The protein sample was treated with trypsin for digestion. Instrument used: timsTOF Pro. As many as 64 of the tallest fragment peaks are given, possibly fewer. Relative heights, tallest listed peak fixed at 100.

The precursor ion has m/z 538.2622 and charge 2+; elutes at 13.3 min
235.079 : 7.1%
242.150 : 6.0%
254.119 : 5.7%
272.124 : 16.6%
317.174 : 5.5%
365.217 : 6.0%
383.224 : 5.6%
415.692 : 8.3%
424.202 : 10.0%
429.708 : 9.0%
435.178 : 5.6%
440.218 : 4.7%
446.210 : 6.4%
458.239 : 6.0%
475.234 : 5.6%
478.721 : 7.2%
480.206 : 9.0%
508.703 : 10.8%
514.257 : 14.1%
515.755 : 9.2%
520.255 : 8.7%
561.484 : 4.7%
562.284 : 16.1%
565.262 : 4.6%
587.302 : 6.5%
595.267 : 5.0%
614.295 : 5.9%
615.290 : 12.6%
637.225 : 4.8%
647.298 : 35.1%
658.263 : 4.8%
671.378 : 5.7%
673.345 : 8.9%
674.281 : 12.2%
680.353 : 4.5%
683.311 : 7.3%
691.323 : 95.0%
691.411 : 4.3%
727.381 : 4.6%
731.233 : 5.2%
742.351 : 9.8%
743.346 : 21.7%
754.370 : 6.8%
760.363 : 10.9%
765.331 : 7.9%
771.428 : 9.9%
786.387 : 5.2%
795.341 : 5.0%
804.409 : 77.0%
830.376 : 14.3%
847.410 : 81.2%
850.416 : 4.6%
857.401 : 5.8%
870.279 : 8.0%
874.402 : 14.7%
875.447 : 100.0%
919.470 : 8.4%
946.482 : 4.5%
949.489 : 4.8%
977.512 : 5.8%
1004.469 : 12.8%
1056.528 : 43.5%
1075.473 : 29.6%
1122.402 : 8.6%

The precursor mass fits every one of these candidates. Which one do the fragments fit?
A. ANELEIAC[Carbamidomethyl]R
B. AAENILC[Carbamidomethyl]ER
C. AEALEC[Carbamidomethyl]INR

It is C, AEALEC[Carbamidomethyl]INR. Number of matched b and y ions: 1 for A, 3 for B and 8 for C.

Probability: 0.99
Identified fragments:
y4: 562.28
y5: 691.32
y6: 804.41
y7: 875.45
y8: 1004.47
b3: 272.12
b5: 514.26
b6: 674.28
y6-18: 786.39
y7-17^2+: 429.71
b3-18: 254.12